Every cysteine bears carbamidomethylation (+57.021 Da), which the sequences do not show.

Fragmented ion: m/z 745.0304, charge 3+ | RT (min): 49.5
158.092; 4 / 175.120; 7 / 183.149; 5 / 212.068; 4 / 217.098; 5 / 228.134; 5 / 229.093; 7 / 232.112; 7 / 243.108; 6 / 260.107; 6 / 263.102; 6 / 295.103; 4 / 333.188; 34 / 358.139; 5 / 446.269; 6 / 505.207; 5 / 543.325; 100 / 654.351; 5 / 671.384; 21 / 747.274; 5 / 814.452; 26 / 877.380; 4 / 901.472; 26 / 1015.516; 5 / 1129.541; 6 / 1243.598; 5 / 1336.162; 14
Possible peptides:
#1 FDGNACVILNNNSE[Methyl]QPIGTR [90%]
Modified residues: methylation on E14 | Chemical formula: C93H149N29O33S | Calculated monoisotopic mass: 2232.0593 Da | Error: +4.5 ppm | Backbone bonds with an ion: 13 of 19 | Order not shown by the fragments: F1-D2, G3-A5, C6-I8, G18-T19
Fragment ions: 158.092 (y1-NH3) | 175.120 (y1) | 228.134 (internal LN) | 229.093 (internal NN) | 232.112 (internal CV-CO) | 243.108 (internal GNA) | 260.107 (internal CV) | 263.102 (b2) | 333.188 (y3) | 446.269 (y4) | 505.207 (b5) | 543.325 (y5) | 654.351 (y6-NH3) | 671.384 (y6) | 747.274 (b7-NH3) | 814.452 (y7) | 877.380 (b8) | 901.472 (y8) | 1015.516 (y9) | 1129.541 (y10) | 1243.598 (y11)

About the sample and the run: Protein cleavage by trypsin. Fragmentation = HCD.